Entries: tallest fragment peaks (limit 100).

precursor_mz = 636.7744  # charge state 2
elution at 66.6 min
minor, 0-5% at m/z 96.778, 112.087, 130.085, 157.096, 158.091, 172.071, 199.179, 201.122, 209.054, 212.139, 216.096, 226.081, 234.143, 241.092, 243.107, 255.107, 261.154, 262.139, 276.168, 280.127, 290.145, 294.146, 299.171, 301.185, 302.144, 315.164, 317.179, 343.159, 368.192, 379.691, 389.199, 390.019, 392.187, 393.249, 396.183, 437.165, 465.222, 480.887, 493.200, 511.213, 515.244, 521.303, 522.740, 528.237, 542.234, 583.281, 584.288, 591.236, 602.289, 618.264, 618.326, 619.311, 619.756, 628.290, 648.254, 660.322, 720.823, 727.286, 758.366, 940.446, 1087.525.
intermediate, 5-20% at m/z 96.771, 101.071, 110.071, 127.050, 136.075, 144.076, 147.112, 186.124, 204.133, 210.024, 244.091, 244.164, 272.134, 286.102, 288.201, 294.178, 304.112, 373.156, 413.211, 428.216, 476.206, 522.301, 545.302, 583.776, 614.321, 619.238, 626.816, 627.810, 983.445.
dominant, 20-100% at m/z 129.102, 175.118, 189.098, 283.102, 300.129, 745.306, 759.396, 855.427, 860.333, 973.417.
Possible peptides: {"[Carbamidomethyl]-NQIDPGDGEDR": "likely, 80%"}
Peak identities:
y(7)	745.306
b(2)	300.129
y(8)	860.333
y(1)	175.118
y(9)	973.417
b(2)-17	283.102
y(4)	476.206
a(1)	144.076
y(7)^2	373.156
imm(Q)	101.071
a(2)	272.134
b(3)	413.211
y(6)	648.254
b(1)	172.071
b(3)-17	396.183
y(2)	290.145
b(4)	528.237
y(10)-18^2	542.234
y(5)	591.236
imm(R-17)	112.087
b(4)-17	511.213
y(1)-17	158.091

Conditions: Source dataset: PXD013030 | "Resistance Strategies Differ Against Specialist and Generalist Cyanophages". Recorded for this sample: organism: Synechococcus; treatment: cyanophage infection. The proteins had been digested by trypsin. The spectra come from Q Exactive, and fragmentation was by HCD.